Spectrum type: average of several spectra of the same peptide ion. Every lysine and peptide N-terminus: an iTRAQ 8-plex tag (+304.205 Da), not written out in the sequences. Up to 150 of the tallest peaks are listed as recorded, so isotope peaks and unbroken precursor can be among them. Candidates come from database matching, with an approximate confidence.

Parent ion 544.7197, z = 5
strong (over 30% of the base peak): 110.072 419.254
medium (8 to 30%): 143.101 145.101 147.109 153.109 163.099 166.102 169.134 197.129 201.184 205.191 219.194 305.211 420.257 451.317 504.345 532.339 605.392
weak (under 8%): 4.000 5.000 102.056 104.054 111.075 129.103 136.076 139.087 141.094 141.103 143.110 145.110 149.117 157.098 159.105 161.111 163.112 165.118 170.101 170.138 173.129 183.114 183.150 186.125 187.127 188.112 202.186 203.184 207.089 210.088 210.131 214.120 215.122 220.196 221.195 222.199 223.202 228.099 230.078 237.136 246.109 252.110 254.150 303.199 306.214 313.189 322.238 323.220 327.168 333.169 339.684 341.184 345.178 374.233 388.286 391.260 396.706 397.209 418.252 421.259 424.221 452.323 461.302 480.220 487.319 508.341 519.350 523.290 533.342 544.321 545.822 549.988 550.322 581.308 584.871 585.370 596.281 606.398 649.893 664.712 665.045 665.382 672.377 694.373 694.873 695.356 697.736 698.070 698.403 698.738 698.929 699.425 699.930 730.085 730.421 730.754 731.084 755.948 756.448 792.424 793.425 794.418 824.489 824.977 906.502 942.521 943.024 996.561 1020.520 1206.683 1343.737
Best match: NIPVGSTVHNVEMKPGK 0.99
Modified residues: only the fixed ones
Matched intensity: 58%
Backbone bonds with an ion: 12 of 16
Order taken from the database: G5-V8, V11-E12
Assigned peaks:
ion	m/z
y1	451.32
y2	508.34
y3	605.39
y3++	303.20
y4++	519.35
y5++	584.87
y7++	698.93
y8++	755.95
y9+++	549.99
y13++	996.56
y13+++	664.71
y14+++	697.74
y15+++	730.09
b1	419.25
b2	532.34
a1	391.26
a2	504.35
internal VG-CO	129.10
internal VG	157.10
internal PV-CO	169.13
internal NV-CO	186.13
internal PV	197.13
internal NV	214.12
internal GST-H2O	228.10
internal VH	237.14
internal GST	246.11
internal HN	252.11
internal PVG	254.15
internal PVGS	341.18
internal VGST	345.18
internal HNVE	480.22
Imm-E	102.06
Imm-M	104.05
Imm-H	110.07
whole tag	305.21
Imm-H 13C	111.08
internal PV-CO 13C	170.14
whole tag 13C	306.21
b1 13C	420.26
b1 13C2	421.26
y1 13C	452.32
b2 13C	533.34
y9+++ 13C	550.32
y5++ 13C	585.37
y3 13C	606.40
y13+++ 13C	665.05
y13+++ 13C2	665.38
y14+++ 13C	698.07
y14+++ 13C2	698.40
y14+++ 13C3	698.74
y7++ 13C	699.43
y7++ 13C2	699.93
y15+++ 13C	730.42
y15+++ 13C2	730.75
y15+++ 13C3	731.08
y8++ 13C	756.45

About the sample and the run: The sample was sourced from Escherichia coli. The data were collected using HCD fragmentation.